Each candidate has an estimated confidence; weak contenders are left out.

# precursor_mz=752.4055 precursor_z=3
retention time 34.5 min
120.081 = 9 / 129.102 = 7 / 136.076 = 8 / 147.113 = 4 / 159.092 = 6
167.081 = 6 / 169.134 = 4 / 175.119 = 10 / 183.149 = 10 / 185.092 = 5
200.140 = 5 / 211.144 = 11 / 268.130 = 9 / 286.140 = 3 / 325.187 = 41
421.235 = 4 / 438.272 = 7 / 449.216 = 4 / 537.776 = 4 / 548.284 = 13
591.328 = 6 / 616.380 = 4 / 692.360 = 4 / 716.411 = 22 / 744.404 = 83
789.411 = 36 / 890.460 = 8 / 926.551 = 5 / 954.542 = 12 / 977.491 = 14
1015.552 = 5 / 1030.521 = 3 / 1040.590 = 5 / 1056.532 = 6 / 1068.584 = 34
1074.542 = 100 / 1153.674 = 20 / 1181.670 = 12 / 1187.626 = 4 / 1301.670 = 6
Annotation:
136.076,immonium Y
167.081,internal PS-H2O
175.119,y1
183.149,internal PL-CO
185.092,internal PS
211.144,internal PL
268.130,internal PST-H2O
286.140,internal PST
325.187,internal PLN
421.235,b7++
438.272,internal PLNL
449.216,b3
537.776,y10++
548.284,b4
692.360,y6
716.411,a6
744.404,b6
789.411,y7
890.460,y8
926.551,a8
954.542,b8
977.491,y9
1040.590,a9
1056.532,y10-H2O
1068.584,b9
1074.542,y10
1153.674,a10
1181.670,b10
1187.626,y11
1301.670,y12
Top candidate: RYEVPVPLNLPSTPTSSIER
Est. probability: 0.99
Not ruled out: none found
Mods: none
Molecular formula: C100H163N27O32
Calculated mass: 2254.1957 Da
Precursor error: -0.5 ppm
Share of listed intensity explained: 91%
Bond coverage: 12 of 19
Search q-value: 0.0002
Protein's organism: Gallus gallus
Observed mass: 2254.195 Da

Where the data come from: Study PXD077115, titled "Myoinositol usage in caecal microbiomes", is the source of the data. Organism of origin: Gallus gallus. Protein digestion was performed with trypsin. Tandem mass spectra were obtained on Q Exactive HF by means of HCD fragmentation.